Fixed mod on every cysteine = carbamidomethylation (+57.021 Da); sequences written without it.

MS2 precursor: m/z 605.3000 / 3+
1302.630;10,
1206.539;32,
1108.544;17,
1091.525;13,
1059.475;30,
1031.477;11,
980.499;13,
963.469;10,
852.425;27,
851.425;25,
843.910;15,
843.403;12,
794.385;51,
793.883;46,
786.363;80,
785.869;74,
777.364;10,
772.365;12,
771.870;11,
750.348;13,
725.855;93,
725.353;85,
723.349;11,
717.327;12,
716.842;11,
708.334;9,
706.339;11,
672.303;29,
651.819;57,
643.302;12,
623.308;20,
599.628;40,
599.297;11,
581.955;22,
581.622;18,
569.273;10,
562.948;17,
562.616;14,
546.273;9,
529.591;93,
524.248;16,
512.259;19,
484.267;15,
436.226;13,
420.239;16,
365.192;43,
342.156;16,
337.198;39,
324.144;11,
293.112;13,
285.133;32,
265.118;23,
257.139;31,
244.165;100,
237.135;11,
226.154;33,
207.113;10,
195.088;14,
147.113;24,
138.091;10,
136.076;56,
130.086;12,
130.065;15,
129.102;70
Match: AGVHFGHQTRYW[+15.9949]NPK
Conf.: 70%
Runners-up: other (30%)
Fragment matches: y1-H2O (129.102) | y1-NH3 (130.086) | immonium Y (136.076) | y1 (147.113) | int GH (195.088) | y2-H2O (226.154) | int VH (237.135) | y2 (244.165) | int HF-CO (257.139) | int HF (285.133) | a4 (337.198) | int HFG (342.156) | b4 (365.192) | a5 (484.267) | b5 (512.259) | y12^3+ (529.591) | b10^2+ (546.273) | y13^3+ (562.616) | y13^3+ isotope (562.948) | y14^3+ (581.622) | y14^3+ isotope (581.955) | prec-H2O^3+ (599.297) | prec-NH3^3+ (599.628) | y9^2+ (623.308) | y10-NH3^2+ (643.302) | y10^2+ (651.819) | b7 (706.339) | y11-NH3^2+ (716.842) | y5 (723.349) | y11^2+ (725.353) | y11^2+ isotope (725.855) | b13^2+ (785.869) | b13^2+ isotope (786.363) | y12^2+ (793.883) | y12^2+ isotope (794.385) | y7-NH3 (963.469) | y7 (980.499) | y8-NH3 (1091.525) | y8 (1108.544) | y10 (1302.630)

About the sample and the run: Experimental condition: method: data-dependent acquisition. Proteins were proteolysed with trypsin. Frag. method: HCD.